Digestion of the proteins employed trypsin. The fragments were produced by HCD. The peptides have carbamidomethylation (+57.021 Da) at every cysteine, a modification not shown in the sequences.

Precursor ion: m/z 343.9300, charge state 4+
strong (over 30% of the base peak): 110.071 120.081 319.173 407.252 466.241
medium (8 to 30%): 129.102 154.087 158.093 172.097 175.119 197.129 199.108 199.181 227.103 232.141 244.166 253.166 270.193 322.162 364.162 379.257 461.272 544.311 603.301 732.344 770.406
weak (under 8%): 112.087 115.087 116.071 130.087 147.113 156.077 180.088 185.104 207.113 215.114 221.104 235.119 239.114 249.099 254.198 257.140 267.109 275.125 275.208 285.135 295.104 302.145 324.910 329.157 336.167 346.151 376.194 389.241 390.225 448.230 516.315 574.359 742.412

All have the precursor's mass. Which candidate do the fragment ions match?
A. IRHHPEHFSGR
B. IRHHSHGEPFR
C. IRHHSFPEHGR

A: IRHHPEHFSGR. Totals of matched b and y ions: 10 for A, 4 for B and 6 for C.

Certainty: 99%
Peaks accounted for: 110.071 [H immonium] | 112.087 [R-NH3 immonium] | 120.081 [F immonium] | 158.093 [y1-NH3] | 175.119 [y1] | 199.108 [int(PE-CO)] | 215.114 [y2-NH3] | 227.103 [int(PE)] | 232.141 [y2] | 235.119 [int(HP)] | 239.114 [int(EH-CO)] | 249.099 [int(EH-H2O)] | 253.166 [b2-NH3] | 257.140 [int(HF-CO)] | 267.109 [int(EH)] | 270.193 [b2] | 275.125 [int(HH)] | 285.135 [int(HF)] | 302.145 [y3-NH3] | 319.173 [y3] | 346.151 [int(HPE-H2O)] | 364.162 [int(HPE)] | 379.257 [a3] | 389.241 [b3-H2O] | 390.225 [b3-NH3] | 407.252 [b3] | 448.230 [y4-H2O] | 466.241 [y4] | 516.315 [a4] | 544.311 [b4] | 603.301 [y5] | 732.344 [y6] | 742.412 [a6] | 770.406 [b6]